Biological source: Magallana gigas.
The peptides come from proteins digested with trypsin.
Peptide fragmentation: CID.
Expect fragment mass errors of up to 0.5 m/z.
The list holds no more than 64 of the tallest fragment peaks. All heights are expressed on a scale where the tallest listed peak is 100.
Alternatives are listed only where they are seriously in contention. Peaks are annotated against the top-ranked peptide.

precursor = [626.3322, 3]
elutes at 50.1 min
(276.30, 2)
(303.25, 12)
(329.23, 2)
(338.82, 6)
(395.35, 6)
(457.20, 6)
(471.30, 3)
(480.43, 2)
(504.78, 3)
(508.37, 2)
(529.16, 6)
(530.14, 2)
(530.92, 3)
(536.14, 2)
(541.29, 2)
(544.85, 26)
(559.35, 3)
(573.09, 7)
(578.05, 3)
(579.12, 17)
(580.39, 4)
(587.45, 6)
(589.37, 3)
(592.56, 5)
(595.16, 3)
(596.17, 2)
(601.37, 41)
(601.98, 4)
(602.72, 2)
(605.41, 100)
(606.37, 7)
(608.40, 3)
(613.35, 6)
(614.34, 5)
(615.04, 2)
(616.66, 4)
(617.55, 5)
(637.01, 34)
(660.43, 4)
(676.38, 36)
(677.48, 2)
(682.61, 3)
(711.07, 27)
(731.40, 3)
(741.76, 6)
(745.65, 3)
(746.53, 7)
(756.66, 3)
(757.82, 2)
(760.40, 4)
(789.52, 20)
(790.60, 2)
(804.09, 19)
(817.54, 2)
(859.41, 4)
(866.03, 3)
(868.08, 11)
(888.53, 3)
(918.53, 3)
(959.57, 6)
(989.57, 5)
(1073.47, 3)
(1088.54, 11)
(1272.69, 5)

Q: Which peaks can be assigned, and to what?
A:
508.37 → y4
605.41 → y5 +P
303.25 → y5^2
676.38 → y6 +A
789.52 → y7 +I
918.53 → y8 +E
989.57 → y9 +A
559.35 → y10^2 +K
682.61 → y12^2 +VF
711.07 → y13^2 +G
746.53 → y14^2 +A
804.09 → y15^2 +D
868.08 → y16^2 +Q
579.12 → y16^3
457.20 → b5
613.35 → b7 +GV
760.40 → b8 +F
888.53 → b9 +K
959.57 → b10 +A
480.43 → b10^2
1088.54 → b11 +E
544.85 → b11^2
601.37 → b12^2 +I
1272.69 → b13 +A
637.01 → b13^2
866.03 → b17^2
587.45 → y5-H2O
606.37 → y5+i
677.48 → y6+i
790.60 → y7+i

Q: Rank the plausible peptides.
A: AAQDAGVFKAEIAPITM[+15.9949]K - 99%

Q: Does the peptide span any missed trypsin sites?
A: Yes: after K9 (1 in all).

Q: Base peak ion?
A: m/z 605.41 = y5; the last 5 residues (PITMK), charge 1+.

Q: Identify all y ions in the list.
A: y4, y5, y6, y7, y8, y9, y10, y12, y13, y14, y15 and y16.

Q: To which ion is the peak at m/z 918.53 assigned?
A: The ion at m/z 918.53 is y8, corresponding to the last 8 residues (EIAPITMK), charge 1+.